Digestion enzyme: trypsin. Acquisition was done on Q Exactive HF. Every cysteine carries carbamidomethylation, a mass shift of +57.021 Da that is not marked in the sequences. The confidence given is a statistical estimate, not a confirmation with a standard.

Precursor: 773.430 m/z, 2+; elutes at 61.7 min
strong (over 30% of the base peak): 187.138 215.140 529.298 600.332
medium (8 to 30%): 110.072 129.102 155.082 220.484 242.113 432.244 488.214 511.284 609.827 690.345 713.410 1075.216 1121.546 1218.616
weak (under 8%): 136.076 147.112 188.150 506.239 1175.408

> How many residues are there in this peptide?
15 residues.

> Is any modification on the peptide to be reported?
No, none to report.

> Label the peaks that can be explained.
y1-H2O = 129.102, imm Y = 136.076, y1 = 147.112, internal PG = 155.082, b2 = 215.140, internal PGS = 242.113, y4 = 432.244, y5-H2O = 511.284, y5 = 529.298, y6 = 600.332, y12 2+ = 609.827, y7 = 713.410, y12 = 1218.616

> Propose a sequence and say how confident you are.
TLLPGSTYIAPPSTK, 99%

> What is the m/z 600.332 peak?
The annotation at m/z 600.332 is y6, which stands for the last 6 residues (APPSTK), charge 1+.

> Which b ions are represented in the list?
b2.

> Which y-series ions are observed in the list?
y1, y4, y5, y6, y7 and y12.